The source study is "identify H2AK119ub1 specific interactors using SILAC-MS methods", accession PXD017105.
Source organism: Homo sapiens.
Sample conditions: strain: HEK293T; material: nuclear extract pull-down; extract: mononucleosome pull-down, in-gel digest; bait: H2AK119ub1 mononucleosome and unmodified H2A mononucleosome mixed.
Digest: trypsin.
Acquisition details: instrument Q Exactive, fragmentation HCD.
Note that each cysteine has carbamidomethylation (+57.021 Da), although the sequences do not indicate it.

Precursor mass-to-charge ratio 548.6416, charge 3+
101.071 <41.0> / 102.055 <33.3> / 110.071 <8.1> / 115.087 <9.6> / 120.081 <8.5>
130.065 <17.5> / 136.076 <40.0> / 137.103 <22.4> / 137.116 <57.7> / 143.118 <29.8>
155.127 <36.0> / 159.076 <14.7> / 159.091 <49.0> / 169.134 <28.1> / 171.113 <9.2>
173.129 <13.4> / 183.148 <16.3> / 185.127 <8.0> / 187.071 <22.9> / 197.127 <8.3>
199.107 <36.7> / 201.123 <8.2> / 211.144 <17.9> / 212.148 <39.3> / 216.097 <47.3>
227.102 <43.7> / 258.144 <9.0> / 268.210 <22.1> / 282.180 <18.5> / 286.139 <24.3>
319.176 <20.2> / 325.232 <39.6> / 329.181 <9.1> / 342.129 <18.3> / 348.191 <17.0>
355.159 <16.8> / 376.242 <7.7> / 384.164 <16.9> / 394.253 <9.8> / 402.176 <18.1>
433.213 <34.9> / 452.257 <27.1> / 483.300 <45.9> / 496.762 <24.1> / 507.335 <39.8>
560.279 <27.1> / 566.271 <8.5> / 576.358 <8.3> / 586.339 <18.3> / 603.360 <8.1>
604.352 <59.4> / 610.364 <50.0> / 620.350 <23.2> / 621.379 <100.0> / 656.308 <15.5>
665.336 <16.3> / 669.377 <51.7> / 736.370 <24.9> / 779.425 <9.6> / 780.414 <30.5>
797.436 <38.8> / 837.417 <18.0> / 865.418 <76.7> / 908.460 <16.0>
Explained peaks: 155.127: y1 +K(+8.01); 268.210: y2 +L; 483.300: y4 +SQ; 669.377: y5 +W; 797.436: y6 +Q; 394.253: b4; 507.335: b5 +L; 621.379: b6 +N; 137.116: y1-18; 779.425: y6-18; 780.414: y6-17; 908.460: y7-18; 560.279: y9-18^2; 376.242: b4-18; 604.352: b6-17; 258.144: int GIS; 329.181: int SQL; 355.159: int PEQ; 384.164: int QWS-18; 402.176: int QWS; 101.071: imm. Q; 102.055: imm. E; 159.091: imm. W
Rank 1: K(+8.01)GISLNPEQWSQLK(+8.01), 99%
Chemical formula: C61[13C]12H118N16[15N]4O22; Precursor error: +1.0 ppm; Share of listed intensity explained: 44%; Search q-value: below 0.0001; Residues the ladder does not order: K1-S4, P7-E8, S11-Q12